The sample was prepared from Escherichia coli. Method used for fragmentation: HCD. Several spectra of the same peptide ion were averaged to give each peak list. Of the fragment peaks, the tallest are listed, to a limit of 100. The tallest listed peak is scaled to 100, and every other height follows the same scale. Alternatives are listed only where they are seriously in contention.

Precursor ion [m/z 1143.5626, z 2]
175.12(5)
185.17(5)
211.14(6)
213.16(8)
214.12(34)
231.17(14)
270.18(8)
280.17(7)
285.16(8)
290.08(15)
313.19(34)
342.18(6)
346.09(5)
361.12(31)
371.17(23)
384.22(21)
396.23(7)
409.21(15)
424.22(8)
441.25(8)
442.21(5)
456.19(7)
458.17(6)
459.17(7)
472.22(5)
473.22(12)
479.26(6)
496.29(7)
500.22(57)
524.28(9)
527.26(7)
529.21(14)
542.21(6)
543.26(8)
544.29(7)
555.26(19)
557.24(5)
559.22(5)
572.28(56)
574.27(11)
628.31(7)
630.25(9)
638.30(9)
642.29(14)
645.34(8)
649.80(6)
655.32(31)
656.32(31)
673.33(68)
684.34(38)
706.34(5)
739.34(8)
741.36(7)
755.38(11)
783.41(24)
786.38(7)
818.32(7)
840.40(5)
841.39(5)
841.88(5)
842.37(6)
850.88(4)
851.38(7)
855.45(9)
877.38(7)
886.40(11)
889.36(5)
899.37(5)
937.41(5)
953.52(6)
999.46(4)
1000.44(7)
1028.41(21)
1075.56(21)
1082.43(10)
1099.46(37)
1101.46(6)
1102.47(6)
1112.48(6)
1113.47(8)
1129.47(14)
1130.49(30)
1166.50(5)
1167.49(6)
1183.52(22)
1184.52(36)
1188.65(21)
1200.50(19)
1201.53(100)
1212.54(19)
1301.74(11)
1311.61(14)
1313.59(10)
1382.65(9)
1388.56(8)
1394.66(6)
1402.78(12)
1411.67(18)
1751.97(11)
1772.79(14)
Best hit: VNVAGMTPDN[Deamidated]MAPLC[Carbamidomethyl]EAIVAVL
Match confidence: 0.90
Elemental formula: C98H164N24O32S3 | Monoisotopic mass: 2285.1106 Da | Bonds covered: 8 of 21 | From protein: Aspartate aminotransferase (aspC, P00509) | Location: 375-396 | Organism: Escherichia coli | Order not fixed by the main ion series: V1-N2, P8-N10, M11-A20, V21-L22
Interpreted peaks:
231.17 → y2
214.12 → b2
313.19 → b3
384.22 → b4
441.25 → b5
572.28 → b6
673.33 → b7
1000.44 → b10
213.16 → y2-H2O
424.22 → b5-NH3
555.26 → b6-NH3
655.32 → b7-H2O
1113.47 → b11-H2O
1184.52 → b12-H2O
1394.66 → b14-H2O
544.29 → a6
645.34 → a7
270.18 → internal-VAV
285.16 → internal-NVA
342.18 → internal-NVAG
361.12 → internal-C[Carbamidomethyl]EA
371.17 → internal-PLC[Carbamidomethyl]
442.21 → internal-APLC[Carbamidomethyl]
500.22 → internal-PLC[Carbamidomethyl]E
684.34 → internal-PLC[Carbamidomethyl]EAI